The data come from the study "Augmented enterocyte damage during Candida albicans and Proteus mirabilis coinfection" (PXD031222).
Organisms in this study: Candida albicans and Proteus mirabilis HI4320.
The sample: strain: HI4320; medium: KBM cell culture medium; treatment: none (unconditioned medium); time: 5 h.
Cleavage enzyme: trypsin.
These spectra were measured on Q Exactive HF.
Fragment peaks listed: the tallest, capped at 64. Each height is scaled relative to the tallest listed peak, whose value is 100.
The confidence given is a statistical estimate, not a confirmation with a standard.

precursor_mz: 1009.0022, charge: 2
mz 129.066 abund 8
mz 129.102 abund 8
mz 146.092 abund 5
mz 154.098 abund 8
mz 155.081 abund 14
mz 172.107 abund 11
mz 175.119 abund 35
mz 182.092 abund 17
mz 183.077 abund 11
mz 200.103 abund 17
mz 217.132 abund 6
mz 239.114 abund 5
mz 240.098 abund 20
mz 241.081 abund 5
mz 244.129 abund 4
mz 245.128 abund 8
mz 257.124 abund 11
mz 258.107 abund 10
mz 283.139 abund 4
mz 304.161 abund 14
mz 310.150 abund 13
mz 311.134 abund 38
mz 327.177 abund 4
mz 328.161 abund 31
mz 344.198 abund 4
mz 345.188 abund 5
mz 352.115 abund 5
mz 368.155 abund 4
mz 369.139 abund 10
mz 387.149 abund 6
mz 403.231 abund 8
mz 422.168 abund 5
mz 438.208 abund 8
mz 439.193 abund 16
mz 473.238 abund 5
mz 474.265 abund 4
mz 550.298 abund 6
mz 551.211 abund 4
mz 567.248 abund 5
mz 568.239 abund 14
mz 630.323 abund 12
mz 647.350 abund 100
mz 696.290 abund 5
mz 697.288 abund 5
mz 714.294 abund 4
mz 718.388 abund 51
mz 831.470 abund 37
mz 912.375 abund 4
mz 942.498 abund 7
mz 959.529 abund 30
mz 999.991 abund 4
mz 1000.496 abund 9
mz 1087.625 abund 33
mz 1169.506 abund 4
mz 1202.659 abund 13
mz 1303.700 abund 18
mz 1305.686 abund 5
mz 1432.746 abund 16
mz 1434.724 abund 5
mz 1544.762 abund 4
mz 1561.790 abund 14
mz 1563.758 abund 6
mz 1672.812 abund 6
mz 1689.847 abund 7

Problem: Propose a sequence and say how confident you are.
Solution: QAQQEETDKQLAPFVER
Match probability: 0.99
Other contenders: none

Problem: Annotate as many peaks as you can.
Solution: 175.119 y_1, 304.161 y_2, 403.231 y_3, 550.298 y_4, 647.350 y_5, 718.388 y_6, 831.470 y_7, 959.529 y_8, 1087.625 y_9, 1202.659 y_10, 1303.700 y_11, 1432.746 y_12, 1561.790 y_13, 1689.847 y_14, 200.103 b_2, 328.161 b_3, 630.323 y_5-NH3, 942.498 y_8-NH3, 1544.762 y_13-NH3, 1672.812 y_14-NH3, 182.092 b_2-H2O, 183.077 b_2-NH3, 310.150 b_3-H2O, 311.134 b_3-NH3, 438.208 b_4-H2O, 439.193 b_4-NH3, 567.248 b_5-H2O, 568.239 b_5-NH3, 696.290 b_6-H2O, 912.375 b_8-H2O, 1169.506 b_10-NH3, 172.107 a_2, 999.991 prec-H2O++, 1000.496 prec-NH3++, 217.132 PF-CO internal, 240.098 QE-H2O internal, 244.129 DK internal, 245.128 PF internal, 257.124 QQ internal, 258.107 QE internal, 344.198 PFV internal, 369.139 QEE-H2O internal, 387.149 QEE internal, 473.238 TDKQ internal

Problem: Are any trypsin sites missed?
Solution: 1, located after K9.

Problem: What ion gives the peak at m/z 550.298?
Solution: The peak at m/z 550.298 is y_4: the last 4 residues (FVER), charge 1+.